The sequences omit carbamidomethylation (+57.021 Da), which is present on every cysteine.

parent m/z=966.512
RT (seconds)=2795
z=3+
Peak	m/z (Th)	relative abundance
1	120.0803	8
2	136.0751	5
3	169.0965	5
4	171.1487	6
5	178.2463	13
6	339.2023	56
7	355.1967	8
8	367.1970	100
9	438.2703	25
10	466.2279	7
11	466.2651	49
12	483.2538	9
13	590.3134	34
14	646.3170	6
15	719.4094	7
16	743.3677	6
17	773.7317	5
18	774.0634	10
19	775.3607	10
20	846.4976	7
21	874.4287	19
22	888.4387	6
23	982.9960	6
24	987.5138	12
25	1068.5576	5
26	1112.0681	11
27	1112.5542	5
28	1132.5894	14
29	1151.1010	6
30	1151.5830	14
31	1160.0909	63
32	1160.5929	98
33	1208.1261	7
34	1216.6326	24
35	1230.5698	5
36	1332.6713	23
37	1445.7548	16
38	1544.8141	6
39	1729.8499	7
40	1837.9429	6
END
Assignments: 590.3134 is y6 | 846.4976 is y8 | 1132.5894 is y11 | 1332.6713 is y13 | 1445.7548 is y14 | 1544.8141 is y15 | 982.9960 is y18²⁺ | 1160.0909 is y22²⁺ | 1216.6326 is y23²⁺ | 367.1970 is b4 | 466.2651 is b5 | 1151.5830 is y22-NH3²⁺ | 1208.1261 is y23-NH3²⁺ | 339.2023 is a4 | 438.2703 is a5 | 355.1967 is int(LPSG) | 483.2538 is int(PSGLQ) | 646.3170 is int(PSGLQY) | 136.0751 is imm. Y | 1160.5929 is y22²⁺ iso1
Shortlist:
  (pyro)-EGVVVLPSGLQYEVIAEGNDKKPSATSK	possible, 40%
  none of these	possible, 60%

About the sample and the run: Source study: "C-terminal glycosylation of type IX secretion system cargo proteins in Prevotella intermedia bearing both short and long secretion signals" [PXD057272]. This sample is of Prevotella intermedia ATCC 25611 = DSM 20706 origin. Recorded for this sample: strain: ATCC 25611; medium: brain-heart infusion and tryptic soy broth with hemin, vitamin K and cysteine; time: 24 h growth. Digestion enzyme: trypsin. Instrument: Orbitrap Fusion Lumos; fragmentation: HCD.